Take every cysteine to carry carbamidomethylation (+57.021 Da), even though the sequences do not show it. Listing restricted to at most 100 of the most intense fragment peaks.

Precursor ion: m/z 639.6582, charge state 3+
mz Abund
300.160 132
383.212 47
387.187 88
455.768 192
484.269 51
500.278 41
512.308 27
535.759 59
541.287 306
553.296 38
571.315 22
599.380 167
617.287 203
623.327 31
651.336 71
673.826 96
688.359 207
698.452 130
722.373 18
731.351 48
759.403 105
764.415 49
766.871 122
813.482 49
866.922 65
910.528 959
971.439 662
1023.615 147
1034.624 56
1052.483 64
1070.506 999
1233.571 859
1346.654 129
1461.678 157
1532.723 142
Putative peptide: LASLADLYVN[-17.0265]DAFGTAHR (confidence 75%)
Precursor neutral mass: 1915.953 Da
Peak identities: {"383.212": "y3", "387.187": "internal SLAD", "484.269": "y4", "535.759": "y10 2+", "541.287": "y5", "553.296": "b6-H2O", "571.315": "b6", "617.287": "y11 2+", "673.826": "y12 2+", "688.359": "y6", "731.351": "y13 2+", "759.403": "y7", "766.871": "y14 2+", "866.922": "y16 2+", "971.439": "y9", "1052.483": "y10-H2O", "1070.506": "y10", "1233.571": "y11", "1346.654": "y12", "1461.678": "y13", "1532.723": "y14"}

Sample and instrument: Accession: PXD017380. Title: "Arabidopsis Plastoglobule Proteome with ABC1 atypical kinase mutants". Taxon: Arabidopsis thaliana. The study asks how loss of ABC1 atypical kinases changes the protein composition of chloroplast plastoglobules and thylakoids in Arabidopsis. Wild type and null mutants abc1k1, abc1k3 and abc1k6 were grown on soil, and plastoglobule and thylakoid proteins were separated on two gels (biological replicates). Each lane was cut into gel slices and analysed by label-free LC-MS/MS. Experimental condition: strain: Col-0; time: 2.5 weeks growth; medium: soil, 16 hour photoperiod. Proteolytic enzyme: trypsin. The mass spectrometer used for acquisition was Q Exactive.